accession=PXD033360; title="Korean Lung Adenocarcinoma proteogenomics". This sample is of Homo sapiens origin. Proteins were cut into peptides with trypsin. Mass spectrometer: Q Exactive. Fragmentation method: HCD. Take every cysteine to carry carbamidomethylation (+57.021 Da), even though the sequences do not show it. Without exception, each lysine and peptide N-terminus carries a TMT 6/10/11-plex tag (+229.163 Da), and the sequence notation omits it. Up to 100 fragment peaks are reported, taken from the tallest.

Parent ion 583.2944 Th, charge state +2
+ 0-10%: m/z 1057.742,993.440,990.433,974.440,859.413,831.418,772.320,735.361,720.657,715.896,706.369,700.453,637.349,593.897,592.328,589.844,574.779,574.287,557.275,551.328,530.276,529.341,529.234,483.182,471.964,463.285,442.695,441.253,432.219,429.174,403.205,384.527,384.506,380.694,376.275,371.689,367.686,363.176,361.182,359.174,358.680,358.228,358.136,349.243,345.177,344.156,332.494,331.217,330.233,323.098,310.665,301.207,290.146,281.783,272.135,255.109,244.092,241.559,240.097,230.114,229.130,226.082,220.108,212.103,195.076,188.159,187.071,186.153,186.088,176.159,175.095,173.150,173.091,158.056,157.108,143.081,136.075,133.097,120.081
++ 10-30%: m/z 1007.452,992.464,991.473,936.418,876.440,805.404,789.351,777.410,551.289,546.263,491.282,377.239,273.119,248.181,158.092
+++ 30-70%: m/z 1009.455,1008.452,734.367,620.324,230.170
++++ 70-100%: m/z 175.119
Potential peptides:
- FNENAADR [very high]
Mods: only the fixed ones | Elemental formula: C46[13C]4H77N14[15N]O17 | Precursor error: +1.4 ppm | Backbone bonds with an ion: 7 of 7 | Organism: Homo sapiens | Neutral mass: 1164.574 Da | Order not shown by the fragments: none
Fragment annotation:
| m/z | ion |
|---|---|
| 120.081 | imm F |
| 143.081 | internal-AA |
| 157.108 | y1-H2O+ |
| 158.092 | y1-NH3+ |
| 175.119 | y1+ |
| 186.088 | internal-NA |
| 187.071 | internal-AD |
| 226.082 | internal-NE-H2O |
| 230.170 | cleaved tag |
| 244.092 | internal-NE |
| 272.135 | y2-H2O+ |
| 273.119 | y2-NH3+ |
| 290.146 | y2+ |
| 344.156 | y3-NH3+ |
| 349.243 | a1+ |
| 358.136 | internal-NEN |
| 361.182 | y3+ |
| 377.239 | b1+ |
| 429.174 | internal-NENA |
| 432.219 | y4+ |
| 463.285 | a2+ |
| 491.282 | b2+ |
| 529.234 | y5-NH3+ |
| 546.263 | y5+ |
| 574.287 | parent-H2O++ |
| 574.779 | parent-NH3++ |
| 592.328 | a3+ |
| 620.324 | b3+ |
| 706.369 | a4+ |
| 734.367 | b4+ |
| 772.320 | y7-NH3+ |
| 777.410 | a5+ |
| 789.351 | y7+ |
| 805.404 | b5+ |
| 859.413 | b6-NH3+ |
| 876.440 | b6+ |
| 974.440 | b7-NH3+ |
| 991.473 | b7+ |